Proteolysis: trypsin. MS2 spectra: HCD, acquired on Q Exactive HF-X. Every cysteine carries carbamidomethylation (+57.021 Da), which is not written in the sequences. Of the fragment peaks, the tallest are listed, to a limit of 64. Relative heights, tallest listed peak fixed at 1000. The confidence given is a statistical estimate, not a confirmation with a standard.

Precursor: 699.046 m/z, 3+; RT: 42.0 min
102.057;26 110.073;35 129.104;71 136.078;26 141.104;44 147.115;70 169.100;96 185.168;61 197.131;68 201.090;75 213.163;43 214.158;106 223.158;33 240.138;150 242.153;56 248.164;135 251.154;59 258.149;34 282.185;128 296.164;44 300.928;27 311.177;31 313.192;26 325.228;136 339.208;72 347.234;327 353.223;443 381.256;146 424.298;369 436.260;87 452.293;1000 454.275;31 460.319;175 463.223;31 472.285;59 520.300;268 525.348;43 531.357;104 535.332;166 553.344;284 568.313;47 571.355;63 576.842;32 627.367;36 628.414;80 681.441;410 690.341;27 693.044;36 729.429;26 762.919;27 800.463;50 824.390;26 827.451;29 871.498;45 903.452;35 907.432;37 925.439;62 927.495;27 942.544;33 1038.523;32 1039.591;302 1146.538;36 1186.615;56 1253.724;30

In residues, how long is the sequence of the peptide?
20 residues long.

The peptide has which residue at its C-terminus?
K = lysine.

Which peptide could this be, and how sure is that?
QLAEEDGVTLPAAAEKPVEK
Match probability: 99%

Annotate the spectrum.
147.115 [y1 +K], 472.285 [y4 +PVE], 729.429 [y6 +EK], 800.463 [y7 +A], 871.498 [y8 +A], 436.260 [y8^2], 942.544 [y9 +A], 1039.591 [y10 +P], 520.300 [y10^2], 576.842 [y11^2 +L], 1253.724 [y12 +T], 627.367 [y12^2], 762.919 [y15^2 +DGV], 827.451 [y16^2 +E], 927.495 [y18^2 +AE], 242.153 [b2 +QL], 313.192 [b3 +A], 129.104 [y1-H2O], 258.149 [y2-H2O], 454.275 [y4-H2O], 296.164 [b3-NH3], 824.390 [b8-H2O], 925.439 [b9-H2O], 1038.523 [b10-H2O], 214.158 [a2], 693.044 [precursor-H2O^3], 240.138 [int PAA], 282.185 [int LPA], 311.177 [int PAAA], 325.228 [int KPV], 353.223 [int LPAA], 568.313 [int PAAAEK], 102.057 [imm. E]

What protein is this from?
Uncharacterized protein (CNY62_08835, A0A1D2KYD2, Brochothrix thermosphacta), residues 436 to 455.